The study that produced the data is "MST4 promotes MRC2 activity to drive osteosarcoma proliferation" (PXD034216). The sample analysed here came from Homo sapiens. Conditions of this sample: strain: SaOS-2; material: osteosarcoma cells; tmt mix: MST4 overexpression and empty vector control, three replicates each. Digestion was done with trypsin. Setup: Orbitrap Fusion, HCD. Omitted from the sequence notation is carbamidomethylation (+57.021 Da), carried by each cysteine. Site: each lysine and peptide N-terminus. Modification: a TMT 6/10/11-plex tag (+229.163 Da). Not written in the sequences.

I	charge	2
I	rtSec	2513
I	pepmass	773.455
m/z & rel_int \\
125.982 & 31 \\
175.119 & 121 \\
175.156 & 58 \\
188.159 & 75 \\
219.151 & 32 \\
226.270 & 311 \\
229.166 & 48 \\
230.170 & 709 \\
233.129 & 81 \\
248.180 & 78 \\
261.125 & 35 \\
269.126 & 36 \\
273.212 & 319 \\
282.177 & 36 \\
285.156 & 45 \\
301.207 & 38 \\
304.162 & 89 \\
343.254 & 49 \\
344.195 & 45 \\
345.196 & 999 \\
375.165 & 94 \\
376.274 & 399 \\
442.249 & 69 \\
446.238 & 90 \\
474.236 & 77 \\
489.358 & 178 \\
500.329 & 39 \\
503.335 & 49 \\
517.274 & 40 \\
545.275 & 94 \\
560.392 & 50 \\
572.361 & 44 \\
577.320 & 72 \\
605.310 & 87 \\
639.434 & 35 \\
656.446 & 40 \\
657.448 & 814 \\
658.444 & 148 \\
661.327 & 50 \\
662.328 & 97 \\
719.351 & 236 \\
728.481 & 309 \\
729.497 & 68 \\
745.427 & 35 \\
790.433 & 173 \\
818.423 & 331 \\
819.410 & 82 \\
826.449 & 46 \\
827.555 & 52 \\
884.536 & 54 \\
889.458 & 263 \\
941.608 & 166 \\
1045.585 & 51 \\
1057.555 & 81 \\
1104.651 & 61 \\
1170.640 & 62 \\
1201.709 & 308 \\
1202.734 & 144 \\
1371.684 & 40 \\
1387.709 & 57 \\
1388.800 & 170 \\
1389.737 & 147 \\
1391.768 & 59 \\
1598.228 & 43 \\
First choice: DPYGGVAPALK
Chance of being right: 99%
Cleavages seen: 10 of 10
Organism: Homo sapiens
Measured neutral mass: 1544.895 Da
Residues the ladder does not order: none
Matched peaks:
230.170 → whole tag
233.129 → PY-CO internal
261.125 → PY internal
282.177 → PAL internal
285.156 → GGVA internal
345.196 → b1
375.165 → PYGG internal
376.274 → y1
442.249 → b2
474.236 → PYGGV internal
489.358 → y2
560.392 → y3
577.320 → a3
605.310 → b3
639.434 → y4-H2O
657.448 → y4
662.328 → b4
719.351 → b5
728.481 → y5
818.423 → b6
827.555 → y6
889.458 → b7
941.608 → y8
1057.555 → b9
1104.651 → y9
1170.640 → b10
1201.709 → y10